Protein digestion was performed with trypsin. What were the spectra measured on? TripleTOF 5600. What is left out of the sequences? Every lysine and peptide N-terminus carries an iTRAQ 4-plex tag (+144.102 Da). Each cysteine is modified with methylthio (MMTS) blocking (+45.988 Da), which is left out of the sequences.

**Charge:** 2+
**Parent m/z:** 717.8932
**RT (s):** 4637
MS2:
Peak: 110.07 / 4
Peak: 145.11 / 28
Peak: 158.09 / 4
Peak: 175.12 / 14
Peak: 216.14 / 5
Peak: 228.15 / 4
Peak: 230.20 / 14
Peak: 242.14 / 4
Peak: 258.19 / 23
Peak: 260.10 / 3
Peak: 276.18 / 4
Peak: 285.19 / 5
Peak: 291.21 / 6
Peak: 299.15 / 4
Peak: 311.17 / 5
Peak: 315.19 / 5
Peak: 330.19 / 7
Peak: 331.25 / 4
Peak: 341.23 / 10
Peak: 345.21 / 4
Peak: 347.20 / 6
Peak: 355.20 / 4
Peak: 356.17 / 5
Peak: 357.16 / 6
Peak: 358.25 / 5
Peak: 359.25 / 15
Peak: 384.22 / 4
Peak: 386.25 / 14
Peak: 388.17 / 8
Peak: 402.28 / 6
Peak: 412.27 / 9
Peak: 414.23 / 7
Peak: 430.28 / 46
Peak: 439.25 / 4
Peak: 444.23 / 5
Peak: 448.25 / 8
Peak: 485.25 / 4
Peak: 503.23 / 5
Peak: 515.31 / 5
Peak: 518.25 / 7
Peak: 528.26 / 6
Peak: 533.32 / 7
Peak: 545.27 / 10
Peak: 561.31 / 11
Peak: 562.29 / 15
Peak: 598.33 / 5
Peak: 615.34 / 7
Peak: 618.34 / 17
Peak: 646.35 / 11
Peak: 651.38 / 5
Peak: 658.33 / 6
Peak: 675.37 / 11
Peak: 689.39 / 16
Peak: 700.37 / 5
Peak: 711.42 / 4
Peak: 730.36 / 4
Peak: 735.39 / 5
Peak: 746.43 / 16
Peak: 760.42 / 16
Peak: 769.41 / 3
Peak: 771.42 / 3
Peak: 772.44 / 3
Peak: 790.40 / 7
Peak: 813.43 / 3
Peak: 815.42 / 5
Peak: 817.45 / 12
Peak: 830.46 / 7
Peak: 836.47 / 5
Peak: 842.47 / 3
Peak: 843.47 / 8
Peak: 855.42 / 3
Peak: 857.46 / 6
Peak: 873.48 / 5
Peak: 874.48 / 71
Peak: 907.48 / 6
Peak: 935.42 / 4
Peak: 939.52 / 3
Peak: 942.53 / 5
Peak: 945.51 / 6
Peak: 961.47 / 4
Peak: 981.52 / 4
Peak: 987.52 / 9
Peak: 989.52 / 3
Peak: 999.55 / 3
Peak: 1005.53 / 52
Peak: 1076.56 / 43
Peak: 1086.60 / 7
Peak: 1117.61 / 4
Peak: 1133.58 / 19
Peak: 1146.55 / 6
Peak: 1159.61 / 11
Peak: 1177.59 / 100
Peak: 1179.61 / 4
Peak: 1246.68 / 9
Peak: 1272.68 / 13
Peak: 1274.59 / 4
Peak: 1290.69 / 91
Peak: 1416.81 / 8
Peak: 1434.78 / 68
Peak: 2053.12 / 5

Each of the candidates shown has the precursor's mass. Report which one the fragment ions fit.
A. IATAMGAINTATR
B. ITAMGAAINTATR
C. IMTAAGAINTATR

Select B (ITAMGAAINTATR).

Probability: 99%
Peak labels: 145.11 [tag ion], 158.09 [y1-NH3], 175.12 [y1], 230.20 [a1], 258.19 [b1], 331.25 [a2], 341.23 [b2-H2O], 347.20 [y3], 359.25 [b2], 402.28 [a3], 412.27 [b3-H2O], 430.28 [b3], 448.25 [y4], 545.27 [y5-NH3], 561.31 [b4], 562.29 [y5], 618.34 [b5], 675.37 [y6], 689.39 [b6], 746.43 [y7], 760.42 [b7], 817.45 [y8], 857.46 [y9-NH3], 873.48 [b8], 874.48 [y9], 987.52 [y10-H2O], 1005.53 [y10], 1076.56 [y11], 1159.61 [b11], 1177.59 [y12]